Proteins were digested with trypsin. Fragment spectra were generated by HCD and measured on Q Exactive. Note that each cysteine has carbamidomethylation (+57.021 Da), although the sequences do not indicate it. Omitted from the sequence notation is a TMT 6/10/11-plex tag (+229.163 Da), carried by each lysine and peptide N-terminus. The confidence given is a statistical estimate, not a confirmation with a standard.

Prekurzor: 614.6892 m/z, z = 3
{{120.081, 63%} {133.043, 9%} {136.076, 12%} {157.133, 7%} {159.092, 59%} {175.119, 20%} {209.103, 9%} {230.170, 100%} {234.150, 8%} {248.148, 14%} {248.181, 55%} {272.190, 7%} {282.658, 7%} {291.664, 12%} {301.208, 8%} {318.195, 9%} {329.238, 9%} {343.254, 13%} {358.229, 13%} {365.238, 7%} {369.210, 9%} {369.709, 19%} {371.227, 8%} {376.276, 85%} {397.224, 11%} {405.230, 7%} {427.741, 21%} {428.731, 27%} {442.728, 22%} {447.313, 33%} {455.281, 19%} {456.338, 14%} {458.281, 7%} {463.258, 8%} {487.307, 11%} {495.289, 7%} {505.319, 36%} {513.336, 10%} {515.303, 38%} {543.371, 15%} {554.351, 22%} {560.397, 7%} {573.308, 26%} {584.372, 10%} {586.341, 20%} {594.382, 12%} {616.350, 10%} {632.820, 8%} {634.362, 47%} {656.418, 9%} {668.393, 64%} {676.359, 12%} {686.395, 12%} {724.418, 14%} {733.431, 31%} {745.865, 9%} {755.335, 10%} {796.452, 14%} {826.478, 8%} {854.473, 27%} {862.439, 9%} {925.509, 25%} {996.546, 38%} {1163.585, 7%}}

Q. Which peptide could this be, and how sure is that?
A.
* PQVNWAALVEEK 0.99

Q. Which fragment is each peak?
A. 159.092 imm. W, 230.170 cleaved tag, 376.276 y_1, 455.281 b_2, 487.307 y_2-H2O, 505.319 y_2, 554.351 b_3, 616.350 y_3-H2O, 634.362 y_3, 668.393 b_4, 733.431 y_4, 826.478 a_5, 854.473 b_5, 925.509 b_6, 996.546 b_7